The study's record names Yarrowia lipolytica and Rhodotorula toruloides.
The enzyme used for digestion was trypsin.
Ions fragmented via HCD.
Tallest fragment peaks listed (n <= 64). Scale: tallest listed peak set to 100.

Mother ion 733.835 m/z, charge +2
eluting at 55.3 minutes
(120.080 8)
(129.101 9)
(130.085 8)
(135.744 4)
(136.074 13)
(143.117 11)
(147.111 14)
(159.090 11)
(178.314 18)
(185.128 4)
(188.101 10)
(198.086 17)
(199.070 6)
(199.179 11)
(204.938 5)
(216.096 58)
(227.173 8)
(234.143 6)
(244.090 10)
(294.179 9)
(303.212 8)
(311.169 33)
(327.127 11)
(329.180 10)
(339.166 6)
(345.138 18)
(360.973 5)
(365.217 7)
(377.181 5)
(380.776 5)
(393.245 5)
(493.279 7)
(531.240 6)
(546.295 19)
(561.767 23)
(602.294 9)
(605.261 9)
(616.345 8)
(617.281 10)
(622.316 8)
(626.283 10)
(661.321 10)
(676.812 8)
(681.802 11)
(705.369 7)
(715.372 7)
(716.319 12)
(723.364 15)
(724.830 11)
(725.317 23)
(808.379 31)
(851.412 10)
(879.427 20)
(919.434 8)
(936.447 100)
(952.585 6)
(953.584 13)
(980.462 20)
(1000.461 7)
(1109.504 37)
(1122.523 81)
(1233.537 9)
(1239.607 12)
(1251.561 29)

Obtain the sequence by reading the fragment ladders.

Neutral precursor mass: 1465.655 Da, from m/z 733.835 at charge 2+.

The y series is read from the C-terminus and starts from water plus a proton (19.018):
y1 147.111: +128.093 = K
y2 303.212: +156.101 = R
y4 546.295: +243.083 = maybe D + Q, or E + N, or G + W; order not shown
y5 661.321: +115.026 = D
y6 808.379: +147.058 = F
y7 879.427: +71.048 = A
y8 936.447: +57.020 = G
y9 1122.523: +186.076 = W
y10 1251.561: +129.038 = E
From the end of the y ladder to the whole peptide (MH+): 215.10 = maybe N + T, or Q + S; order not shown

b series (read from the N-terminus; start 1.007, a proton):
b2 216.096: +215.089 = maybe N + T, or Q + S; order not shown
b3 345.138: +129.042 = E

So far the sequence reads [gap 215.089]EWGAFD[gap 243.083]RK, with masses in place of the unread parts.

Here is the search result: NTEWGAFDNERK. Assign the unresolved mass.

NT weighs 215.091, for the gap of 215.089.
NE weighs 243.086, for the gap of 243.083.
Whole peptide: calculated 1465.659 Da, measured 1465.655.

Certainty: very high, 99%
Peak assignments: Imm-F = 120.08 | y1-H2O = 129.10 | y1-NH3 = 130.09 | y1 = 147.11 | Imm-W = 159.09 | a2 = 188.10 | b2-H2O = 198.09 | b2-NH3 = 199.07 | b2 = 216.10 | int NE = 244.09 | y2 = 303.21 | b3-H2O = 327.13 | b3 = 345.14 | y4 = 546.30 | y9++ = 561.77 | y10-H2O++ = 617.28 | y10++ = 626.28 | y5 = 661.32 | y11++ = 676.81 | parent-H2O++ = 724.83 | parent-NH3++ = 725.32 | y6 = 808.38 | y7 = 879.43 | y8-NH3 = 919.43 | y8 = 936.45 | y9 = 1122.52 | y10-H2O = 1233.54 | y10 = 1251.56